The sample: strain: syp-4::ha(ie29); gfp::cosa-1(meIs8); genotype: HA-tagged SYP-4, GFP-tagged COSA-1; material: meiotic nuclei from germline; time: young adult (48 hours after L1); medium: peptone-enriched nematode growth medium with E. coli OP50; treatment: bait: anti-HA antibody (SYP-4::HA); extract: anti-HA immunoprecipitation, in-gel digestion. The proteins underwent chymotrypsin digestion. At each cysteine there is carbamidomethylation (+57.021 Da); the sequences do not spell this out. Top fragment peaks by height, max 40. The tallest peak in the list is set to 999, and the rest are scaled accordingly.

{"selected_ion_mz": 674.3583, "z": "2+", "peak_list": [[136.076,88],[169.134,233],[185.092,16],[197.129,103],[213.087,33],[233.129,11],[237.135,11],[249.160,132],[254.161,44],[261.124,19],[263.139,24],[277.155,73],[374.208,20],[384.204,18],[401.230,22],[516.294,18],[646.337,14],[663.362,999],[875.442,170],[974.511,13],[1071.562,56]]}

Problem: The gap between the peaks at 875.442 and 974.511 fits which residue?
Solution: With a residue mass of 99.068, valine (V) matches the gap of 99.069.

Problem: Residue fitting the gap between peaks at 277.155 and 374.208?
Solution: A residue mass of 97.053, that of proline (P), matches the observed gap of 97.053.

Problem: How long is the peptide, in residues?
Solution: A total of 11 residues.

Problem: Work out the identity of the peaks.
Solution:
* 263.14 = y_2 +PF
* 663.36 = y_5 +PRF
* 875.44 = y_7 +PD
* 974.51 = y_8 +V
* 1071.56 = y_9 +P
* 277.16 = b_2 +IY
* 374.21 = b_3 +P
* 646.34 = y_5-NH3
* 249.16 = a_2
* 169.13 = internal-PV-CO
* 185.09 = internal-PD-CO
* 197.13 = internal-PV
* 213.09 = internal-PD
* 233.13 = internal-YP-CO
* 254.16 = internal-PR
* 261.12 = internal-YP
* 401.23 = internal-PRF
* 136.08 = imm. Y

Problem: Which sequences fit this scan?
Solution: IYPVPDPRFPF - 0.99

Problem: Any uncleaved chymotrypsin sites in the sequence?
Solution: None were missed.

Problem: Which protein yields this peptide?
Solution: L-2-hydroxyglutarate dehydrogenase, mitochondrial (Y45G12B.3, Q9N4Z0), residues 270 to 280 (other genes whose proteins hold it: 1).